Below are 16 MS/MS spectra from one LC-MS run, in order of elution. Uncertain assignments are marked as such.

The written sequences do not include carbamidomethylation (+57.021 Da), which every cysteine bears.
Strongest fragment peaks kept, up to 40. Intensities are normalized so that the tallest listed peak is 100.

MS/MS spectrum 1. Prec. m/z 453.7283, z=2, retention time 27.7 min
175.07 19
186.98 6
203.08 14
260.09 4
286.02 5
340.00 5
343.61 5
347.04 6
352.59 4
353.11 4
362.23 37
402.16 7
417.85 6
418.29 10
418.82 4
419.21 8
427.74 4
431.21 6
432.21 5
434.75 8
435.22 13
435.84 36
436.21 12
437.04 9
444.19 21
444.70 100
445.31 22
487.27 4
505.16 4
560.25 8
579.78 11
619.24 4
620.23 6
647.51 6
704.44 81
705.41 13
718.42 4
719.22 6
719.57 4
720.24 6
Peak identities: 402.16: y4, 560.25: y6 +GT, 704.44: y8 +GS, 418.29: y9++ +M, 203.08: b2 +AM, 260.09: b3 +G, 347.04: b4 +S, 505.16: b6 +GT, 175.07: y1 or a2, 444.70: prec-H2O++, 705.41: y8 isotope
Best candidate: AMGSGTGLGR (prob. 99%)
PTMs: none
Calculated mass: 905.4389 Da
Bond coverage: 5 of 9

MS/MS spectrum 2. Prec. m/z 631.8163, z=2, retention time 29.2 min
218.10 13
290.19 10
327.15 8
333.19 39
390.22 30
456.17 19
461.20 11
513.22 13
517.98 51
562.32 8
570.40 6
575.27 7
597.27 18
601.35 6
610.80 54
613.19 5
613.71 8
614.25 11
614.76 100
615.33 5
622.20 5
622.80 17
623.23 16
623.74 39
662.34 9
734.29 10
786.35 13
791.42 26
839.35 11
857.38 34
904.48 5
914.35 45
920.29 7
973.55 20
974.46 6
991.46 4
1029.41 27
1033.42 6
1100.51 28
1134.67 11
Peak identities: 290.19: y2 +DR, 575.27: y5 +GID, 662.34: y6 +S, 904.48: y8 +EL, 1033.42: y9 +E, 1134.67: y10 +T, 601.35: b5, 973.55: b9, 622.80: prec-H2O++, 623.74: prec-NH3++, 974.46: b9 isotope
Best candidate: KTEELSGIDDR (prob. 99%)
PTMs: none
Calculated mass: 1261.6150 Da
Bond coverage: 6 of 10

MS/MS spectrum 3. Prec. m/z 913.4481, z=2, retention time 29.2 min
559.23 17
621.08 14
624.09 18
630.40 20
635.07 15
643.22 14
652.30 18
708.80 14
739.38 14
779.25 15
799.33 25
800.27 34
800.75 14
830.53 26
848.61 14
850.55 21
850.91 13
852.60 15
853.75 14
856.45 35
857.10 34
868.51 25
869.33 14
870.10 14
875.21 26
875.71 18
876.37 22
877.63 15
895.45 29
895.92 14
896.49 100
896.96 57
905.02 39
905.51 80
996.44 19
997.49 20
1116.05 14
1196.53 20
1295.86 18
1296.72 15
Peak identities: 652.30: y5, 996.44: y8 +ESK, 1196.53: y10 +AE, 1295.86: y11 +V, 630.40: b5, 830.53: b7 +AE, 850.55: y7-NH3, 1296.72: y11 isotope
Best candidate: RMNEVAEESKQVSYR (prob. 90%)
PTMs: none
Calculated mass: 1824.8788 Da
Bond coverage: 4 of 14

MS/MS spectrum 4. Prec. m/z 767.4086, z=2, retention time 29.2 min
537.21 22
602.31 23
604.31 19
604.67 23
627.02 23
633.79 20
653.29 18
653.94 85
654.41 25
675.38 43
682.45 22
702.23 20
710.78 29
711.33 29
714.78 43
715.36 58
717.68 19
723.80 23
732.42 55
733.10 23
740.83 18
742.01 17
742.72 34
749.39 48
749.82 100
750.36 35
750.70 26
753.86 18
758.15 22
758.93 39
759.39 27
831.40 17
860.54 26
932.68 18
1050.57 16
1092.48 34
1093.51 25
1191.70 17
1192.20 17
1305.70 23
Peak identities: 675.38: y6, 732.42: y7 +G, 831.40: y8 +V, 932.68: y9 +T, 1092.48: y10 +C, 1191.70: y11 +V, 602.31: b5, 1093.51: y10 isotope
Best candidate: TKIVCTVGPSTNTR (prob. 99%)
PTMs: only the fixed ones
Calculated mass: 1532.7981 Da
Bond coverage: 6 of 13

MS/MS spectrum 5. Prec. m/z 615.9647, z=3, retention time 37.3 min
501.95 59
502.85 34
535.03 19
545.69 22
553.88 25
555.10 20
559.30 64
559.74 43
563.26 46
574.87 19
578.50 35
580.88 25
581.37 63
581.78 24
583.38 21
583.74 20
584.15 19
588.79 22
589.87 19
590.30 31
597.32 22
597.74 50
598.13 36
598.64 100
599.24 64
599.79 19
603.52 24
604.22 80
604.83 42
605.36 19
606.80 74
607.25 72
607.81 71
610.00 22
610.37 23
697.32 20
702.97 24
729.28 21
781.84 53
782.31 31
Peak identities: 563.26: y5, 781.84: y15++, 606.80: b12++
Best candidate: GLIGISHTGSECASDVSR (prob. 60%) or other (prob. 40%)

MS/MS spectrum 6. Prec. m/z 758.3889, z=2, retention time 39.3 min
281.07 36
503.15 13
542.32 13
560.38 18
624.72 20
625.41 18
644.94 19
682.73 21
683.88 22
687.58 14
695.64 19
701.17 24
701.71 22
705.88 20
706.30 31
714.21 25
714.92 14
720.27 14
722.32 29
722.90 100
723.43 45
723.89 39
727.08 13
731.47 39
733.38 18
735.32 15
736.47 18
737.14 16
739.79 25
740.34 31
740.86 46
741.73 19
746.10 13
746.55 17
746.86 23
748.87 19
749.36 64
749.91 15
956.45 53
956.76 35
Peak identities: 731.47: y6, 956.45: y8 +PQ, 560.38: b5, 542.32: b5-H2O, 749.36: prec-H2O++
Best candidate: EIESTPQESLVQR (prob. 60%) or other (prob. 40%)

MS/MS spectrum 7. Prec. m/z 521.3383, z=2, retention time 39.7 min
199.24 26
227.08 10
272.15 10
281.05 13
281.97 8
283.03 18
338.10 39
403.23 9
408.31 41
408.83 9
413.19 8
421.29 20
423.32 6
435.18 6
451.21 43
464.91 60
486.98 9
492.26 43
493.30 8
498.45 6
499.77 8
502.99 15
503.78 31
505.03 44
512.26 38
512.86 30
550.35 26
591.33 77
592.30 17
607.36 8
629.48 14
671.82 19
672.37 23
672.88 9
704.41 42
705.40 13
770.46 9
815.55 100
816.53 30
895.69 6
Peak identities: 403.23: y3 +KQK, 629.48: y5 +LL, 815.55: y7 +GE, 408.31: y7++, 464.91: y8++ +I, 227.08: b2 +LI, 413.19: b4 +GE, 895.69: b8, 199.24: a2, 512.26: prec-H2O++, 816.53: y7 isotope
Best candidate: LIGELLKQK (prob. 99%)
PTMs: none
Calculated mass: 1040.6594 Da
Bond coverage: 5 of 8

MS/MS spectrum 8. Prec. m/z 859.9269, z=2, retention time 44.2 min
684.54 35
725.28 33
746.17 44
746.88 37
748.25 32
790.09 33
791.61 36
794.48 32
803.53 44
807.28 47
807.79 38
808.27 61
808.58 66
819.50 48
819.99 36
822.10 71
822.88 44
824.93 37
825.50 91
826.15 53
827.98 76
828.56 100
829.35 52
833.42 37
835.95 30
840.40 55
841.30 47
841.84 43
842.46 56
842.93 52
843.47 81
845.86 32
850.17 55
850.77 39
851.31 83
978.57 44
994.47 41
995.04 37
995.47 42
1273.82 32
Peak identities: 994.47: y9, 725.28: b6, 851.31: prec-H2O++
Best candidate: M(ox)FDVSEPQVHSIVSK (prob. 60%) or other (prob. 40%)

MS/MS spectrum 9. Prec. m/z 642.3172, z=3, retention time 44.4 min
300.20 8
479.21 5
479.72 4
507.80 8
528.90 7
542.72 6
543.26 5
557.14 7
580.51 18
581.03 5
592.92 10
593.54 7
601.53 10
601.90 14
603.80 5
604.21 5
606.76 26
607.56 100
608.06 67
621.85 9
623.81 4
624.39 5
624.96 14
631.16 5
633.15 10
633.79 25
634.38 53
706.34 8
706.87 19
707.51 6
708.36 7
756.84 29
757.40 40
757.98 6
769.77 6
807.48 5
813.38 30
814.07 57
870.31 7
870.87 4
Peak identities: 593.54: y5, 706.34: y11++, 756.84: y12++ +T, 813.38: y13++ +I, 870.31: y14++ +I, 580.51: y14+++, 300.20: b3 +DAI, 601.53: b6 +ITS
Best candidate: DAIITSYRDHCTFIGR (prob. 90%)
PTMs: only the fixed ones
Calculated mass: 1923.9261 Da
Bond coverage: 6 of 15

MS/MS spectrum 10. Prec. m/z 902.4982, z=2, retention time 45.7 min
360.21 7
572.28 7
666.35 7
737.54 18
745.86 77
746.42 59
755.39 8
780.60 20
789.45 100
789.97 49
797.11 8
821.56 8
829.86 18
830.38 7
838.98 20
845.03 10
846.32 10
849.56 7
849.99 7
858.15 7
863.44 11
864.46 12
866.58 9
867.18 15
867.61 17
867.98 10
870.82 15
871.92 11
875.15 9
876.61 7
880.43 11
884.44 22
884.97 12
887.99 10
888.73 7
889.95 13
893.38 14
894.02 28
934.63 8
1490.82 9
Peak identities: 360.21: y3 +NVK, 572.28: y5 +VI, 863.44: y7 +KY, 934.63: y8 +A, 1490.82: y13, 745.86: y13++, 789.45: y14++ +S, 755.39: b7, 666.35: b12++, 846.32: y15++ or y7-NH3, 893.38: prec-H2O++
Best candidate: IISPNTEDAKYVINVK (prob. 99%)
PTMs: none
Calculated mass: 1802.9778 Da
Bond coverage: 8 of 15
From protein: 26S proteasome regulatory subunit 7 homolog A (RPT1A, Q9SSB5)
Protein positions: 94-109
Protein's organism: Arabidopsis thaliana

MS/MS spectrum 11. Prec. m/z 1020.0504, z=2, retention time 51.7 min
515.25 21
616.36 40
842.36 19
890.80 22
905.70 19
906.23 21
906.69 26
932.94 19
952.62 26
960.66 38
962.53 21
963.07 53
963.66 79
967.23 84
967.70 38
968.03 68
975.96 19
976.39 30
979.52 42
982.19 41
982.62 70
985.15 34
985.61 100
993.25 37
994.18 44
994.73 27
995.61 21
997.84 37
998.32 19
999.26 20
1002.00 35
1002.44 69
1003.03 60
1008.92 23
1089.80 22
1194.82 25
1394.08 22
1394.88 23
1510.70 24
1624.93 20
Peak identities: 616.36: y5, 842.36: y7 +LL, 979.52: y8 +H, 1194.82: y10 +SQ, 905.70: y16++, 1510.70: b14, 932.94: b17++ +LLQ, 962.53: y8-NH3
Best candidate: KTSVDDQASQHLLSLLQR (prob. 90%)
PTMs: none
Calculated mass: 2038.0807 Da
Bond coverage: 7 of 17

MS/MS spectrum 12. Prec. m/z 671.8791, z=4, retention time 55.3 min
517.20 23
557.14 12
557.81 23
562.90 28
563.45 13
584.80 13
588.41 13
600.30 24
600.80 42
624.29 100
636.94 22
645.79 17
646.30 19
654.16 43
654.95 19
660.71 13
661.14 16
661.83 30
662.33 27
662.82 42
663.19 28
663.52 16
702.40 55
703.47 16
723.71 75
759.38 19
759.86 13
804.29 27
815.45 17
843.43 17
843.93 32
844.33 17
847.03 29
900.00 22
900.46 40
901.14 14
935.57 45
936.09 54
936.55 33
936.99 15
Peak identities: 517.20: y4, 588.41: y5 +A, 702.40: y6 +N, 815.45: y7 +L, 759.38: b14++, 843.93: b16++ +PA, 900.46: b17++ +L, 935.57: b18++ +A, 624.29: b18+++, 661.83: b19+++ +L, 723.71: b21+++ or b13++, 703.47: y6 isotope
Best candidate: KLESSLKLYAPESAPALALNAQIEK (prob. 90%)
PTMs: none
Calculated mass: 2683.4796 Da
Bond coverage: 7 of 24

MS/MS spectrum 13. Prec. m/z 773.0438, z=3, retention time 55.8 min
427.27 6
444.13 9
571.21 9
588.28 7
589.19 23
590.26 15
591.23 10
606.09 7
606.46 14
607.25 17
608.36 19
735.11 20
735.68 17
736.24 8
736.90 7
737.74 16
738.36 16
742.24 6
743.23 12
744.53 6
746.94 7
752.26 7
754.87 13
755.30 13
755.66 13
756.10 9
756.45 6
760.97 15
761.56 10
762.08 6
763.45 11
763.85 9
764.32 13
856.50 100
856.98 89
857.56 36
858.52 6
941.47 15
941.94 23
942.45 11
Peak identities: 608.36: y11++, 764.32: y15++, 856.50: y17++ +PS, 941.94: y19++ +GL, 606.46: b6, 743.23: b16++, 588.28: b6-H2O, 589.19: b6-NH3
Best candidate: ASNYGLPSGPSAPVDAFSSIDHK (prob. 60%) or other (prob. 40%)

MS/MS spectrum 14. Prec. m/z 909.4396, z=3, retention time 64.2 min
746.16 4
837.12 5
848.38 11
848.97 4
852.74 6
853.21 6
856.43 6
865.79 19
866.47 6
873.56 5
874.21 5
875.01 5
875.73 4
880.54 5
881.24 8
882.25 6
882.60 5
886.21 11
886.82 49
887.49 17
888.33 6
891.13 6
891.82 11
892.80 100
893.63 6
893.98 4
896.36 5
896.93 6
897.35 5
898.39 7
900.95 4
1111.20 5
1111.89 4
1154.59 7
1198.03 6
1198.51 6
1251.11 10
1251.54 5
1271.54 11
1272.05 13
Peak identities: 891.82: y14++, 1111.20: y18++, 1154.59: y19++ +S, 1198.03: y20++ +S, 1272.05: y21++ +F, 848.38: y13++ or y21+++
Best candidate: LAFSSDNPLSYKEGEQTLWSYYK (prob. 90%)
PTMs: none
Calculated mass: 2725.2912 Da
Bond coverage: 5 of 22
From protein: GEM-like protein 1 (FIP1, Q9SE96)
Protein positions: 178-200
Protein's organism: Arabidopsis thaliana

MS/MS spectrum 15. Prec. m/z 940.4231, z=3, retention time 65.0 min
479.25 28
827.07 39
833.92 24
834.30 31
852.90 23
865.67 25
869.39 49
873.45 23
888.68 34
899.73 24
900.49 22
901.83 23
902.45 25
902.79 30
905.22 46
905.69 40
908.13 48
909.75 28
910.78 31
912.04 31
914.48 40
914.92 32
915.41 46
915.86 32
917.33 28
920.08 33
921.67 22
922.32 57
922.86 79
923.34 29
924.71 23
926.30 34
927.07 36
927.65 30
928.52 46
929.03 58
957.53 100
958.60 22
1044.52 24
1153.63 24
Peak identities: 957.53: y8, 479.25: y8++, 1044.52: y9 +S, 833.92: y15++, 915.41: y16++ +Y, 1153.63: b10, 888.68: b16++, 958.60: y8 isotope
Best candidate: TSQDWDTVGYTASFDTSPGQWQSVR (prob. 60%) or other (prob. 40%)

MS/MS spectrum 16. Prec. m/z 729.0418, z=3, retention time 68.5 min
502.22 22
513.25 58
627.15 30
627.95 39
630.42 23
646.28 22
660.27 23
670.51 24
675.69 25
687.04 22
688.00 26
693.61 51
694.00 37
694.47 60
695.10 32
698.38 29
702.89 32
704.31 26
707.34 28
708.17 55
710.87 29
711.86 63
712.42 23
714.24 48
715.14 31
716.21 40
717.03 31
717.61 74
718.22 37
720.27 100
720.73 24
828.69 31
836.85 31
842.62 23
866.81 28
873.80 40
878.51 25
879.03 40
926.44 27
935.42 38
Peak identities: 842.62: y8, 630.42: y12++, 836.85: y16++, 926.44: b9, 878.51: b17++, 935.42: b18++ +L, 513.25: b5 or b10++
Best candidate: QLEAACPGVVSCADILALAAR (prob. 60%) or other (prob. 40%)

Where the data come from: Species: Arabidopsis thaliana. The study searches for proteins interacting with ARGONAUTE 1 (AGO1) in Arabidopsis seedlings grown under copper deficiency or copper sufficiency. Twin-Strep-tagged AGO1 complexes from independent transgenic lines were affinity purified and identified by tandem MS, with a TST-GFP line as a control for nonspecific binding. Recorded for this sample: strain: Col-0; material: seedlings; time: 12 days growth; extract: Strep-Tactin affinity purification of TST-AGO1 complexes. Protease used: trypsin. Precursors were fragmented using CID; instrument: Orbitrap Fusion. Fragments were measured at unit resolution, so match them within 0.5 m/z.